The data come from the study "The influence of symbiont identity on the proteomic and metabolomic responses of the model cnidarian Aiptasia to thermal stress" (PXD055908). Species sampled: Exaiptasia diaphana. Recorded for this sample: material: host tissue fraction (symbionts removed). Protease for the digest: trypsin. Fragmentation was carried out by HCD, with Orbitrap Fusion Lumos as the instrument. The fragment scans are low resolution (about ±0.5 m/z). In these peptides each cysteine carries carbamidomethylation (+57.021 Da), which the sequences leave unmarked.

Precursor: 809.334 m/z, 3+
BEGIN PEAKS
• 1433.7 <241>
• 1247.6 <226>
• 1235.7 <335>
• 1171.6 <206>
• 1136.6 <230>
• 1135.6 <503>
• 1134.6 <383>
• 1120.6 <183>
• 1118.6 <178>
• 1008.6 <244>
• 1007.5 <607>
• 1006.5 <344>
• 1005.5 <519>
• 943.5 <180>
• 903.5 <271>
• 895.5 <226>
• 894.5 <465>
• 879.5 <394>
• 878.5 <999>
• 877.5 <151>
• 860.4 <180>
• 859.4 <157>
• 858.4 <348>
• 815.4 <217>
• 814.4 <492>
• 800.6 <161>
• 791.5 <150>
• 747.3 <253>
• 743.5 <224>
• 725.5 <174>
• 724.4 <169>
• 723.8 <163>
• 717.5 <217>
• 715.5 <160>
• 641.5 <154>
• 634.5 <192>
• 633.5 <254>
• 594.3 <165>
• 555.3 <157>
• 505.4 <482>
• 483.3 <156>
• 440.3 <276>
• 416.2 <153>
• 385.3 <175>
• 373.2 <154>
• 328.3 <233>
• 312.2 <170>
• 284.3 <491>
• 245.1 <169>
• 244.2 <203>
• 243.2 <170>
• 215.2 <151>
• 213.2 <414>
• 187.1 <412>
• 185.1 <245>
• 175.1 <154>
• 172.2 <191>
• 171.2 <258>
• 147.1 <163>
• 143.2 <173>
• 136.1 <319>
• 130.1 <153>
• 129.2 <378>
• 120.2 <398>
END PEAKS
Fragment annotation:
m/z 147.1: y1
m/z 284.3: y2
m/z 385.3: y3
m/z 743.5: y6
m/z 858.4: y7
m/z 1005.5: y8
m/z 1134.6: y9
m/z 1247.6: y10
m/z 1433.7: y12
m/z 717.5: y12++
m/z 416.2: b5
m/z 894.5: b9
m/z 129.2: y1-H2O
m/z 725.5: y6-H2O
m/z 120.2: immonium F
m/z 136.1: immonium Y
m/z 859.4: y7 M+1
m/z 895.5: b9 M+1
m/z 1006.5: y8 M+1
Top hit: GGGEDYEDAVGELEFDNDETHK (very strong)
Modifications: none
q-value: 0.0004
Taxon: Exaiptasia diaphana
Observed mass: 2424.980 Da